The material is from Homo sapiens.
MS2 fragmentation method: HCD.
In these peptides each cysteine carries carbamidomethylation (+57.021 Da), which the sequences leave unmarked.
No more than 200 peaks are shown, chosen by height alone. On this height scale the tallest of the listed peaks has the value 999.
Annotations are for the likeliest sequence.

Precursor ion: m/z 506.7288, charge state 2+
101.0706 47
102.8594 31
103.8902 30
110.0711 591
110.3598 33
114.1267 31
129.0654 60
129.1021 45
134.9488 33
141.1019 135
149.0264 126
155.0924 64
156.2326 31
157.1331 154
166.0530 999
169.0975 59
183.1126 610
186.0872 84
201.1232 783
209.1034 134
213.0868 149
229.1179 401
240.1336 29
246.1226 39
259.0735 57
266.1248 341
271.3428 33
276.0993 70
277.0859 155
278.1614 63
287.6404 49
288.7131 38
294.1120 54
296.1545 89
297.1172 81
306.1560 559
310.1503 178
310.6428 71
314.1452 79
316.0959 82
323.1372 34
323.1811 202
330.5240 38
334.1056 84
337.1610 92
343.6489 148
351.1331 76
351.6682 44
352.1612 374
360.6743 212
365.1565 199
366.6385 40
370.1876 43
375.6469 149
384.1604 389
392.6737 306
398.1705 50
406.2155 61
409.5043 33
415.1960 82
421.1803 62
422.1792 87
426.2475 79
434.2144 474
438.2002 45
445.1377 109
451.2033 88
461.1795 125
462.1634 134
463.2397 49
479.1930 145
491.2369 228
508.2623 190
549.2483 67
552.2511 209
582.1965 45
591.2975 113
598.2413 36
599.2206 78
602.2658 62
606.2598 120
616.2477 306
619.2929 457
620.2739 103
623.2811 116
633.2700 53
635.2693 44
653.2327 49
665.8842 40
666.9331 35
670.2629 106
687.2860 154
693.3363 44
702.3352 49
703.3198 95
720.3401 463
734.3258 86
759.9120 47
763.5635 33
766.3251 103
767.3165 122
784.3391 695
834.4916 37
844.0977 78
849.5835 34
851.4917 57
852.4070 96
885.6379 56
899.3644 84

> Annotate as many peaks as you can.
166.0530 (y(1) +M[+15.9949]), 294.1120 (y(2) +Q), 351.1331 (y(3) +G), 479.1930 (y(4) +Q), 616.2477 (y(5) +H), 687.2860 (y(6) +A), 784.3391 (y(7) +P), 392.6737 (y(7)++), 899.3644 (y(8) +D), 229.1179 (b(2) +LD), 276.0993 (y(2)-H2O), 277.0859 (y(2)-NH3), 334.1056 (y(3)-NH3), 461.1795 (y(4)-H2O), 462.1634 (y(4)-NH3), 552.2511 (y(5)-CH4SO), 599.2206 (y(5)-NH3), 670.2629 (y(6)-NH3), 720.3401 (y(7)-CH4SO), 767.3165 (y(7)-NH3), 360.6743 (y(7)-CH4SO++), 384.1604 (y(7)-NH3++), 415.1960 (b(8)-H2O++), 201.1232 (a(2)), 306.1560 (internal PAH), 314.1452 (internal QGQ), 337.1610 (internal AHQ), 421.1803 (internal DPAH), 434.2144 (internal PAHQ), 451.2033 (internal HQGQ), 491.2369 (internal PAHQG), 619.2929 (internal PAHQGQ), 101.0706 (imm(Q)), 110.0711 (imm(H))

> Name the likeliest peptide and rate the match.
LDPAHQGQM[+15.9949], probability 99%

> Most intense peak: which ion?
m/z 166.0530, ion y(1), the last residue (M), charge 1+.

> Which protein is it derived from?
Mucin-5B (MUC5B, Q9HC84), residues 550 to 558.